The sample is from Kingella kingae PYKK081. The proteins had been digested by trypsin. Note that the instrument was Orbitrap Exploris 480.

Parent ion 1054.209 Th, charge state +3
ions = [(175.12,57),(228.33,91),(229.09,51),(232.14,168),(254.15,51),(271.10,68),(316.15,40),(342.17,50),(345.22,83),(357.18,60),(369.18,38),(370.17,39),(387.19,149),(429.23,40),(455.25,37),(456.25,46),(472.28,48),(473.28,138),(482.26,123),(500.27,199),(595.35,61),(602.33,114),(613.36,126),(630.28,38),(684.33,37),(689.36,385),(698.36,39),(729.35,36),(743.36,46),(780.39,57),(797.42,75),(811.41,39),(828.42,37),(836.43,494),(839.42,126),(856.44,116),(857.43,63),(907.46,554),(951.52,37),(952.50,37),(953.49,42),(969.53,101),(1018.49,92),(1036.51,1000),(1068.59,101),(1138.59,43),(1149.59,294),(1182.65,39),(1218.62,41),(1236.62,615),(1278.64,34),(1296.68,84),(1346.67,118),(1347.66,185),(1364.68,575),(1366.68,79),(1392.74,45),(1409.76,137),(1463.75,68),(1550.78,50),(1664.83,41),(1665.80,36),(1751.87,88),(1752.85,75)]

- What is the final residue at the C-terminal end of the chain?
  Arginine, written R.

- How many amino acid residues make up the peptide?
  It has 29 residues.

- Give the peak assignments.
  [(175.12, "y1 +R"), (232.14, "y2 +G"), (345.22, "y3 +L"), (473.28, "y4 +Q"), (602.33, "y5 +E"), (689.36, "y6 +S"), (836.43, "y7 +F"), (907.46, "y8 +A"), (1036.51, "y9 +E"), (1149.59, "y10 +I"), (1236.62, "y11 +S"), (1364.68, "y12 +Q"), (1463.75, "y13 +V"), (1550.78, "y14 +S"), (1664.83, "y15 +N"), (1751.87, "y16 +S"), (387.19, "b4"), (500.27, "b5 +L"), (613.36, "b6 +I"), (856.44, "b8 +NE"), (969.53, "b9 +L"), (1068.59, "b10 +V"), (1182.65, "b11 +N"), (1296.68, "b12 +N"), (1409.76, "b13 +I"), (1018.49, "y9-H2O"), (1218.62, "y11-H2O"), (1346.67, "y12-H2O"), (1347.66, "y12-NH3"), (254.15, "b3-H2O"), (369.18, "b4-H2O"), (482.26, "b5-H2O"), (595.35, "b6-H2O"), (839.42, "b8-NH3"), (951.52, "b9-H2O"), (952.50, "b9-NH3"), (1392.74, "b13-NH3"), (472.28, "a5"), (229.09, "int NN"), (316.15, "int SLD"), (357.18, "int INE"), (456.25, "int DLIN")]

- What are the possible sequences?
  ASLDLINELVNNISNSVQSIEAFSEQLGR
Assignment confidence: 0.99

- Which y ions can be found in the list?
  y1, y2, y3, y4, y5, y6, y7, y8, y9, y10, y11, y12, y13, y14, y15 and y16.

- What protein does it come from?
  Cytolysin RtxA (rtxA, A1YKW7), residues 178 to 206 (shared; other genes: 1).

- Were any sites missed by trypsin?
  The peptide contains none.

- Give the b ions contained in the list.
  b4, b5, b6, b8, b9, b10, b11, b12 and b13.